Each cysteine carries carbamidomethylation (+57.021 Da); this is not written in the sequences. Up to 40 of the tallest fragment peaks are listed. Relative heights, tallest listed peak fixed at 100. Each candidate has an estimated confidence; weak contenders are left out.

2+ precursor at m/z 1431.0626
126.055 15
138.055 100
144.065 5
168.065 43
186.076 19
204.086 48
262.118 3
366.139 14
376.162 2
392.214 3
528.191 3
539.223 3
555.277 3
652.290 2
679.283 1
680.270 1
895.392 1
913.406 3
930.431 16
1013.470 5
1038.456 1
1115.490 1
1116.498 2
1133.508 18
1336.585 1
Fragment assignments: y4 = 392.214 | y5 +Y = 555.277 | b2 +NF = 262.118 | b3 +N = 376.162 | b4 +Y = 539.223 | y6-NH3 = 652.290 | b6-H2O = 679.283 | b6-NH3 = 680.270 | HexNAc fragment oxonium = 138.055 | HexNAc fragment oxonium = 144.065 | HexNAc-2H2O oxonium = 168.065 | HexNAc-H2O oxonium = 186.076 | HexNAc oxonium = 204.086 | HexHexNAc oxonium = 366.139 | Hex2HexNAc oxonium = 528.191 | Y0 = 930.431 | Y1 = 1133.508 | Y2 = 1336.585
Matches:
1. NFNYSASK with an N-glycan of about 1931 Da, composition not settled: 90%
Measured neutral mass: 2860.111 Da

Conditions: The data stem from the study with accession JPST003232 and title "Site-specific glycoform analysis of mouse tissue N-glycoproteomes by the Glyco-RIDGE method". Taxon: Mus musculus. Sample details: material: pancreas. For digestion, trypsin was used. Instrument used: LTQ Orbitrap Velos.